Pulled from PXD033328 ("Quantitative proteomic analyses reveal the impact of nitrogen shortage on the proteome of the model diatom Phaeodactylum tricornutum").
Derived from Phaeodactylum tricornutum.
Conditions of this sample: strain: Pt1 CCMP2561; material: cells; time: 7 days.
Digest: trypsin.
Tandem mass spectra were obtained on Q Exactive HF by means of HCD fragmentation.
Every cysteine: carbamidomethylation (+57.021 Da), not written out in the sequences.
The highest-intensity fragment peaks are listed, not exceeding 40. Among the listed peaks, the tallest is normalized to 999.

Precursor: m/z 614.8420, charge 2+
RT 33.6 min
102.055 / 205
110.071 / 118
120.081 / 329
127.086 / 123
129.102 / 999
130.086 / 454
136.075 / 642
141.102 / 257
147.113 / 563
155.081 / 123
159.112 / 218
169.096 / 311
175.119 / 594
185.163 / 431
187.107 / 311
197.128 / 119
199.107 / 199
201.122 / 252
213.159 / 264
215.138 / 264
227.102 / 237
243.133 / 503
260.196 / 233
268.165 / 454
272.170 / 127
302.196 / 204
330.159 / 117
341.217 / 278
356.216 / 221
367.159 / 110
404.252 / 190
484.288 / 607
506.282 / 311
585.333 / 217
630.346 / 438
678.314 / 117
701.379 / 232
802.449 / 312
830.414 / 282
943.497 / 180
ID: VSVIEAPEGTVK
Est. probability: 0.99
Competing matches: nothing close
Modified residues: none
Precursor mass error: -1.3 ppm
Share of listed intensity explained: 40%
Bond coverage: 7 of 11
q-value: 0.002
From protein: Pyruvate kinase (PK3, Q2TSW8)
Position in protein: 508-519
Precursor neutral mass: 1227.669 Da
Order not shown by the fragments: V1-S2, P7-E8, G9-V11
Explained peaks: 102.055 imm. E, 129.102 y1-H2O, 130.086 y1-NH3, 147.113 y1, 159.112 a2, 169.096 b2-H2O, 187.107 b2, 268.165 b3-H2O, 404.252 y4, 630.346 y6, 701.379 y7, 830.414 y8, 943.497 y9